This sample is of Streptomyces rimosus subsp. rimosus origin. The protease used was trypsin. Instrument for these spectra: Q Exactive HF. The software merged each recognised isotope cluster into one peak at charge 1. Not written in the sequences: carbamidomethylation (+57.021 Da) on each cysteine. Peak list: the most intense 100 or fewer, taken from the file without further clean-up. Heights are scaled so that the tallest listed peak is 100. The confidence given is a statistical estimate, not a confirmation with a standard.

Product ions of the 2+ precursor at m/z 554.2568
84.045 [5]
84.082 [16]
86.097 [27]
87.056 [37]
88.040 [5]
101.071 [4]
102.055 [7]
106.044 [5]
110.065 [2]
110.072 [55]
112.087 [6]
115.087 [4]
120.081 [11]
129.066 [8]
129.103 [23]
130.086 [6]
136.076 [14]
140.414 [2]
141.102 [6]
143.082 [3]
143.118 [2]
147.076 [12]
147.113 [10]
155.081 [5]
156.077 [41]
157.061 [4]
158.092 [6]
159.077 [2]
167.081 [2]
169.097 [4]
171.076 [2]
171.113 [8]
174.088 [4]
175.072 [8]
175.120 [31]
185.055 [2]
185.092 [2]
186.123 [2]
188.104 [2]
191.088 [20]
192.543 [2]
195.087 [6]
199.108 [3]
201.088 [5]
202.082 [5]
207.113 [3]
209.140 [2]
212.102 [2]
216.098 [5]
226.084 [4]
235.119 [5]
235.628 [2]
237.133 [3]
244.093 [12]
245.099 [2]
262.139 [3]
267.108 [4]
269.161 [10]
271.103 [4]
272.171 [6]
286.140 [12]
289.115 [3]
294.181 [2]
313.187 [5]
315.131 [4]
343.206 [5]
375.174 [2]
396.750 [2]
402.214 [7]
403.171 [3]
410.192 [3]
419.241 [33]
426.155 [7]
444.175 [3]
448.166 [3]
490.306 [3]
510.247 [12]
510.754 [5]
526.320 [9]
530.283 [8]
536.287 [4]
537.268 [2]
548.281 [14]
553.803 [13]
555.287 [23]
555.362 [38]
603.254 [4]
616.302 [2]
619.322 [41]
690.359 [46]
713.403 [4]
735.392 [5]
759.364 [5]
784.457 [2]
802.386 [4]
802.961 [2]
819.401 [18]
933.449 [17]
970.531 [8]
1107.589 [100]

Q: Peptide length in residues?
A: It has 10 residues.

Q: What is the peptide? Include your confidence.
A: SSNEAAEPFR (very strong, 99%)

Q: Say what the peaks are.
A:
ion	m/z
y_6	690.359
y_5	619.322
immonium N	87.056
y_3	419.241
y_1	175.120
y_7	819.401
y_8	933.449
y_4	548.281
a_2	147.076
immonium F	120.081
b_2	175.072
immonium E	102.055
y_3-17	402.214
immonium R-17	112.087
y_1-17	158.092
immonium E-18	84.045
internal-NEA	315.131
b_2-18	157.061
b_3-18	271.103
b_3	289.115

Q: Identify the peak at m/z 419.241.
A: Ion: y_3. m/z: 419.241. Corresponds to the last 3 residues (PFR), charge 1+.